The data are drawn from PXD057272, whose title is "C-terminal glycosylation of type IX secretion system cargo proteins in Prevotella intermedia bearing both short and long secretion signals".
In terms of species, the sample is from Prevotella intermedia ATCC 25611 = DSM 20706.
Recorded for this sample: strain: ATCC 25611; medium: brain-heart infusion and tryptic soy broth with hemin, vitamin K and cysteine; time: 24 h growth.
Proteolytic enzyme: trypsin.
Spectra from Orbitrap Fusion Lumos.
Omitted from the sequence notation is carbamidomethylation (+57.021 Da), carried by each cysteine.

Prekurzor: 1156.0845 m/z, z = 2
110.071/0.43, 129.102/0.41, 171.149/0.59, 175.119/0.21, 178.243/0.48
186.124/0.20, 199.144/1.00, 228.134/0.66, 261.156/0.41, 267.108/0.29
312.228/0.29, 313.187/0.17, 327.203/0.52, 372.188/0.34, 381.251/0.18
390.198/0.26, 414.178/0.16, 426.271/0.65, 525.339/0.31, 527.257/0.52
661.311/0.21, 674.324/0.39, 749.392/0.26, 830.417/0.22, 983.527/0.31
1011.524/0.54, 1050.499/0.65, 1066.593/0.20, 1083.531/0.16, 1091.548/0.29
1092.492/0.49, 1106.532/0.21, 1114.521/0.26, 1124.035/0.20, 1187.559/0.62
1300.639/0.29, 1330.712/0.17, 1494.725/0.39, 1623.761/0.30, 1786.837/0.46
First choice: VVINVYEGHLHGYGVFHENK
Est. probability: 0.99
Chemical formula: C107H155N29O29; Calculated mass: 2310.1546 Da; Precursor mass error: -0.0 ppm; Bond coverage: 14 of 19; Observed mass: 2310.154 Da; Order not shown by the fragments: G8-H9, G12-Y13, G14-V15, N19-K20
Assignments:
261.156: y2 +NK
390.198: y3 +E
527.257: y4 +H
674.324: y5 +F
830.417: y7 +GV
1050.499: y9 +GY
1187.559: y10 +H
1300.639: y11 +L
1494.725: y13 +GH
1623.761: y14 +E
1786.837: y15 +Y
199.144: b2 +VV
312.228: b3 +I
426.271: b4 +N
525.339: b5 +V
1011.524: b9
129.102: y1-18
372.188: y3-18
171.149: a2
983.527: a9
228.134: IN internal
267.108: HE internal
327.203: VIN internal
414.178: FHE internal
110.071: immonium H